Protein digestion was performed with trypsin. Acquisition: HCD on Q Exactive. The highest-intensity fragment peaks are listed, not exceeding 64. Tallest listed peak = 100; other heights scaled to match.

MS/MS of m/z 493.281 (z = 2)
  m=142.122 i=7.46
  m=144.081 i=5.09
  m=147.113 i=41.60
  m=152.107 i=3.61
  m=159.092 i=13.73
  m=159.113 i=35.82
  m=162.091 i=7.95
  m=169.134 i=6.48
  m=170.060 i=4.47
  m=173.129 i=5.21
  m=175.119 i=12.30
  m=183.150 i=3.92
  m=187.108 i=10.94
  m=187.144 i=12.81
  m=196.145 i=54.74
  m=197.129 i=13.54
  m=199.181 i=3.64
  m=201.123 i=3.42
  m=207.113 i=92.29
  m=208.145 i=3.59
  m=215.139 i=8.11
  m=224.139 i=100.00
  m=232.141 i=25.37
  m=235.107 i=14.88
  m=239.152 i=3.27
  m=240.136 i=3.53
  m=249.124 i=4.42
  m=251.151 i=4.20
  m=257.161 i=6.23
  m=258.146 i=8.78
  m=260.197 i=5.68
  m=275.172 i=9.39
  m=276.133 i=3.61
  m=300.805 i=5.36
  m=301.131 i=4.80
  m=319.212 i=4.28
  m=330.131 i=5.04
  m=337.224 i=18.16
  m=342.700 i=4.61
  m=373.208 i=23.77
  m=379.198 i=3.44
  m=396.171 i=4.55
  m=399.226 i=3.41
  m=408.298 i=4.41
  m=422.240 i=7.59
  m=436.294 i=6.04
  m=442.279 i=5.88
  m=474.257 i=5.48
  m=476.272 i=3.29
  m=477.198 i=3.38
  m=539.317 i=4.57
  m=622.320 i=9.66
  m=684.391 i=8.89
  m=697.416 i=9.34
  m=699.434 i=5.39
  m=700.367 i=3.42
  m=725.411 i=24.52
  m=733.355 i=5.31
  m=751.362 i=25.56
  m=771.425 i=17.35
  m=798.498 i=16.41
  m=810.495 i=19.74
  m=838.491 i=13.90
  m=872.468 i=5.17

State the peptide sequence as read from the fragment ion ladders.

The precursor, m/z 493.281 with charge state 2+, has neutral mass 984.547 Da.

y ladder from the C-terminus, baseline water + proton = 19.018:
y1 147.113: +128.095 = K
y3 373.208: +226.095 = a gap that could be E + P
y4 474.257: +101.049 = T
y6 684.391: +210.134 = a gap that could be L/I + P
y7 771.425: +87.034 = S
y8 872.468: +101.043 = T
Spacing between the final y ion and MH+: 113.09 = L/I

Stepping through the b ions from the N-terminus, beginning from a proton (1.007):
b2 215.139: +214.132 = a gap that could be L/I + T
b4 399.226: +184.087 = a gap that could be P + S

b 399.226 plus y 684.391 differs from the neutral mass plus two protons by 97.05 = P
b 399.226 plus y 474.257 differs from the neutral mass plus two protons by 113.08 = L/I

Partial sequence: LTSPLT[226.095 Da]K. Each L may be isoleucine.

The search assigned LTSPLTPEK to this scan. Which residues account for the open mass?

226.095 = PE (calculated 226.095)
The peptide's calculated mass is 984.549 Da.

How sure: firm
Peak assignments: y1 at 147.113, a2 at 187.144, b2-H2O at 197.129, b2 at 215.139, y2-H2O at 258.146, y6^2 at 342.700, y3 at 373.208, b4 at 399.226, y4 at 474.257, y6 at 684.391, y7 at 771.425, y8 at 872.468